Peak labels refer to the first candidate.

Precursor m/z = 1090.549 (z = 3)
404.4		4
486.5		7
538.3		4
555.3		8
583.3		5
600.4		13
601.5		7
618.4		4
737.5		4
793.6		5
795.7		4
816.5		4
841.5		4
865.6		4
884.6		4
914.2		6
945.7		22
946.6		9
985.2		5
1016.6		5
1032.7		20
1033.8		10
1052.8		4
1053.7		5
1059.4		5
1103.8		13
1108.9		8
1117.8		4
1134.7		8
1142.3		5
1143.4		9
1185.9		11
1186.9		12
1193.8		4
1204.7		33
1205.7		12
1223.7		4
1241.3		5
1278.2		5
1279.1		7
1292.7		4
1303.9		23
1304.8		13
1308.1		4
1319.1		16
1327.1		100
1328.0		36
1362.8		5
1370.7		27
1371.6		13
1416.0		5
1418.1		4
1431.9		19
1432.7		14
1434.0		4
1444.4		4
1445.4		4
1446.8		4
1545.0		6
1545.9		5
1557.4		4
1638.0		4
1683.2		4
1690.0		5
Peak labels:
y8	945.7
y8 isotope	946.6
y9	1032.7
y10	1103.8
b11-NH3	1117.8
b11	1134.7
y21^2	1142.3
y22^2	1185.9
y11	1204.7
y11 isotope	1205.7
y12	1303.9
y12 isotope	1304.8
y25^2	1327.1
y26^2	1370.7
y13	1431.9
y14	1545.0
y14 isotope	1545.9
y29^2	1557.4
Sequence: VGLNFSPGQSFPASQAHLQVTASPESLC(+57.02)ALR 0.99
Modifications: carbamidomethylation on C28
Formula: C143H225N41O45S
Calculated mass: 3268.6299 Da
Share of listed intensity explained: 52%
Bond coverage: 13 of 30
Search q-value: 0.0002
Precursor neutral mass: 3268.625 Da
Residues whose order the peaks leave open: V1-G2, L3-F5, P7-Q9, P12-H17, P24-R31

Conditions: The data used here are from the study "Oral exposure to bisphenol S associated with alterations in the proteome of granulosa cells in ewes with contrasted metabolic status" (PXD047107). The sample material stems from Ovis aries. Experimental condition: strain: Ile-de-France; material: granulosa cells from preovulatory follicles; fraction: gel band 1. Digested with trypsin. Spectra were acquired on LTQ Orbitrap Velos. Fragments were measured at unit resolution, so match them within 0.5 m/z.